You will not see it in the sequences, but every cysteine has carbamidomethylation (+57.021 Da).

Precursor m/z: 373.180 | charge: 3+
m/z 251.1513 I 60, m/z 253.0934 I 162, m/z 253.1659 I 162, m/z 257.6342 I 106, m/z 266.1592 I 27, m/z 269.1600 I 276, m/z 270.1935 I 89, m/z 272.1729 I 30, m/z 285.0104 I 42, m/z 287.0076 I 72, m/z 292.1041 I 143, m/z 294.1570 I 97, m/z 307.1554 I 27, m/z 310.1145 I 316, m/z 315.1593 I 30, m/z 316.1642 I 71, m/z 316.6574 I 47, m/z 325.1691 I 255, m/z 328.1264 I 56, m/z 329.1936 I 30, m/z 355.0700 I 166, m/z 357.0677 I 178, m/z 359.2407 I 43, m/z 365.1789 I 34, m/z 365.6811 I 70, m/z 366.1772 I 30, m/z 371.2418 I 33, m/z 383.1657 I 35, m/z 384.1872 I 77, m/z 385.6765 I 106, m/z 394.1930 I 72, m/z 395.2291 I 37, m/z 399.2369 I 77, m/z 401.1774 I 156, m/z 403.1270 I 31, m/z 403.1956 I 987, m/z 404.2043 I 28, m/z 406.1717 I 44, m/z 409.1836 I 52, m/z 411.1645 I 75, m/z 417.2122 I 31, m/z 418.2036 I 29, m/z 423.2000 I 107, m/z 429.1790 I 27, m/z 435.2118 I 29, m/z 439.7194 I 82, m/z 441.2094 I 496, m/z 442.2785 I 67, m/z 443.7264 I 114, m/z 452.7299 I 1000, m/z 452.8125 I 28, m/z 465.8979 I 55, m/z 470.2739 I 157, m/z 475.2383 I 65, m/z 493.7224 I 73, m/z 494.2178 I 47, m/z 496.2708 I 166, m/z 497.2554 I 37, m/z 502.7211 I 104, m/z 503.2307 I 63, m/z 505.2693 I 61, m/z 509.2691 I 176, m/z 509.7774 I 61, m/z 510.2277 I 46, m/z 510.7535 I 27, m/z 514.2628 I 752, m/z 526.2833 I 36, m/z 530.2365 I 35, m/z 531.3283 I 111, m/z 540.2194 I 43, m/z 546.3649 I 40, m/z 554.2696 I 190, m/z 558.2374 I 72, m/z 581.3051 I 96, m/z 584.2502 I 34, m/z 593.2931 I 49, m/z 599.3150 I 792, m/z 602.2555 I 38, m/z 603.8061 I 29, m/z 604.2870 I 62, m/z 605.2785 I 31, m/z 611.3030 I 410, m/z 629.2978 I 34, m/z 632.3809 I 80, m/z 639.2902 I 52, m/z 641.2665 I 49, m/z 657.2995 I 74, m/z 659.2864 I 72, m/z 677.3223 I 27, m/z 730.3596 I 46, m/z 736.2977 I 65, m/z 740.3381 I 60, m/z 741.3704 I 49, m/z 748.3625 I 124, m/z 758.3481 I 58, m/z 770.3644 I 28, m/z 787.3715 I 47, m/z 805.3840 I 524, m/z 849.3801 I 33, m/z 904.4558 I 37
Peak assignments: y2 at 269.1600, y3 at 384.1872, y4 at 441.2094, y8++ at 502.7211, b2 at 270.1935, b3 at 399.2369, b4 at 514.2628, b4++ at 257.6342, b5 at 677.3223, b7 at 849.3801, b8++ at 493.7224, y2-H2O at 251.1513, y3-H2O at 366.1772, y4-H2O at 423.2000, y8-NH3++ at 494.2178, b2-NH3 at 253.1659, a3 at 371.2418, internal GDH at 310.1145, internal RED-H2O at 383.1657, internal RED at 401.1774
Peptide call: LREDYGDHL
Reliability: 99%
Matched intensity: 26% | Backbone bonds with an ion: 8 of 8 | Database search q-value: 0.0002 | From protein: Medium-chain fatty acid--CoA ligase (alkK, Q1CYM5) | Specificity: one end was not made by the enzyme

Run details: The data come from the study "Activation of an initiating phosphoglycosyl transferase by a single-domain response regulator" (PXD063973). The sample comes from Myxococcus xanthus DK 1622. The sample: strain: DK1622 background; material: cells. The protease here was trypsin. MS2 spectra: HCD, acquired on Orbitrap Exploris 480.